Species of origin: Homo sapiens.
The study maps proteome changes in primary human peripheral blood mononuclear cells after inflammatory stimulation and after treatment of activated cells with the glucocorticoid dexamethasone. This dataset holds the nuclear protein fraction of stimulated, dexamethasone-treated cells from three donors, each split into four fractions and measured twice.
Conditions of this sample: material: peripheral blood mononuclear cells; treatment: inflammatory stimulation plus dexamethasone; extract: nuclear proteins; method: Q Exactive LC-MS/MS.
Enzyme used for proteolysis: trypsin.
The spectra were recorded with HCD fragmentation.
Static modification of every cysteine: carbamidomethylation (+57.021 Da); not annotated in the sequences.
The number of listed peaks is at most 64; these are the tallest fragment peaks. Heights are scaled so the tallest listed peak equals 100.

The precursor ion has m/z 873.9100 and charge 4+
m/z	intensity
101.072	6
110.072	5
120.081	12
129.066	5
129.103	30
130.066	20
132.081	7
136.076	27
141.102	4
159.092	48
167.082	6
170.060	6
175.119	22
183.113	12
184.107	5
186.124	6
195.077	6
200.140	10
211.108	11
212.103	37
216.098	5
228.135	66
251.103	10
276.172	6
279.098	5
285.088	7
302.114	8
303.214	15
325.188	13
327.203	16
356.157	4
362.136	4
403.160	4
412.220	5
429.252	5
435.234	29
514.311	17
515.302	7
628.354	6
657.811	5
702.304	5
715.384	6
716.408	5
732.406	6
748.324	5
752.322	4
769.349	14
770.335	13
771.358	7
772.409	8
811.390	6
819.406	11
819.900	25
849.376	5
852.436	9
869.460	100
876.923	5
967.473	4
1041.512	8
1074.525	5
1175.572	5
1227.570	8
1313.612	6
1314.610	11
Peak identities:
- 175.119: y1+ +R
- 303.214: y2+ +K
- 514.311: y4+ +PN
- 628.354: y5+ +N
- 715.384: y6+ +S
- 772.409: y7+ +G
- 869.460: y8+ +P
- 435.234: y8++
- 1041.512: y10+ +GD
- 1227.570: y12+ +GQ(+0.98)
- 1314.610: y13+ +S
- 657.811: y13++
- 819.900: y16++ +PNL
- 876.923: y17++ +N
- 228.135: b2+ +LN
- 327.203: b3+ +V
- 716.408: b6+ +FKN
- 1074.525: b9+ +DQD
- 1175.572: b10+ +T
- 852.436: y8-NH3+
- 967.473: y9-NH3+
- 811.390: y16-NH3++
- 211.108: b2-NH3+
- 200.140: a2+
- 184.107: NP-CO internal
- 212.103: NP internal
- 216.098: TN internal
- 251.103: DY-CO internal
- 276.172: FK internal
- 279.098: DY internal
- 302.114: WD internal
- 325.188: PNL internal
- 356.157: PGSN internal
- 403.160: DTW internal
- 412.220: PNLS internal
- 101.072: Q immonium
- 120.081: F immonium
- 136.076: Y immonium
- 159.092: W immonium
Top hit: LNVFKNDQDTWDYTNPNLSGQ(+0.98)GDPGSNPNKR, good, 95%
Modifications: deamidation on Q21
Monoisotopic mass: 3491.5978 Da
Precursor error: +3.7 ppm
Share of listed intensity explained: 74%
Bond coverage: 17 of 30
Protein: Heterogeneous nuclear ribonucleoprotein L (HNRNPL, P14866)
Species: Homo sapiens
Neutral mass: 3491.611 Da
Order taken from the database: L1-N2, F4-N6, D7-D9, W11-T14, P16-L18, G20-Q21, G22-D23, P28-N29